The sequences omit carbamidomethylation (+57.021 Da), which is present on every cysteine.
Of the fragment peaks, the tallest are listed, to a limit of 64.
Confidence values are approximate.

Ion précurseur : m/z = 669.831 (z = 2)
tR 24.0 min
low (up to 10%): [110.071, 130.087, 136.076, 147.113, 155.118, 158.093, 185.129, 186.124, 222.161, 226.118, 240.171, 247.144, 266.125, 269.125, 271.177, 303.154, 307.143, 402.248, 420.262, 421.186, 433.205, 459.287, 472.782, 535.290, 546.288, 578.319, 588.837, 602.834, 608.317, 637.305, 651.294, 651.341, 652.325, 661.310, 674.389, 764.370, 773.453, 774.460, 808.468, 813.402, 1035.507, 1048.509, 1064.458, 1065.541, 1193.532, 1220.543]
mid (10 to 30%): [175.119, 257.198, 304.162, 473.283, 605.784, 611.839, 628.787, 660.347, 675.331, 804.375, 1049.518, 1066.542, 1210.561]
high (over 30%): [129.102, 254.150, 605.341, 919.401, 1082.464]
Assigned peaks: 175.119 is y1+, 304.162 is y2+, 433.205 is y3+, 546.288 is y4+, 675.331 is y5+, 804.375 is y6+, 919.401 is y7+, 1082.464 is y8+, 1210.561 is y9+, 605.784 is y9++, 257.198 is b2+, 420.262 is b3+, 535.290 is b4+, 1035.507 is b8+, 158.093 is y1-NH3+, 1064.458 is y8-H2O+, 1193.532 is y9-NH3+, 240.171 is b2-NH3+, 402.248 is b3-H2O+, 136.076 is Y immonium
Interpretation: KKYDEELEER [99%]
Calculated monoisotopic mass: 1337.6463 Da | Share of listed intensity explained: 42% | Protein match: Transgelin (TAGLN, Q01995) | Species: Homo sapiens | Observed mass: 1337.647 Da | Order taken from the database: none

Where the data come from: Sample organism: Homo sapiens. Conditions of this sample: clinical group: histologically normal; time: adult; material: prostate; extract: SDS-PAGE gel protein fractionation; method: gel fractionation, LTQ Orbitrap Elite; fraction: 19. The method of fragmentation was HCD.